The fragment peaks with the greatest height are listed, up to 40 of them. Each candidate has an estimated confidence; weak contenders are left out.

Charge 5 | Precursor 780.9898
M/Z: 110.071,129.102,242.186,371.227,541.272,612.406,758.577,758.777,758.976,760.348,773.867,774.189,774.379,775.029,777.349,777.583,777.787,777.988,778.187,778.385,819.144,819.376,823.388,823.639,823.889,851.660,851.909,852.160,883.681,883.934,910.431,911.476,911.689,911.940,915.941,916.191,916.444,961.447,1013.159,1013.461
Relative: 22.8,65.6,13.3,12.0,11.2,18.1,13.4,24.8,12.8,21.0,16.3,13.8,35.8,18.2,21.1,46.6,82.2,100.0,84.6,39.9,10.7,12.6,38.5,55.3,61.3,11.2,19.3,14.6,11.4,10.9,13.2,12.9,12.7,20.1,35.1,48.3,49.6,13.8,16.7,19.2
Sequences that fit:
1. IKEKLPGVGGGNNNKEHAHTTTAPTTATNHPADQHEK | possible
Observed mass: 3899.913 Da
Peak annotations: imm. H (110.071) | y1-H2O (129.102) | b2 (242.186) | b3 (371.227) | y4 (541.272) | b5 (612.406) | y14^2 (773.867) | p-NH3^5 (777.583) | p-NH3^5+i (777.787) | p-NH3^5+2i (777.988) | p-NH3^5+3i (778.187) | y17^2 (910.431) | y8 (961.447)

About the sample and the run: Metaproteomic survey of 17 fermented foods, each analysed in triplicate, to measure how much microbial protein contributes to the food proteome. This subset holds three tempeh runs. Recorded for this sample: material: tempeh; extract: SDS lysate, S-Trap tryptic peptides. The sample was digested using trypsin. Tandem mass spectra were obtained on Orbitrap Exploris 480 by means of HCD fragmentation.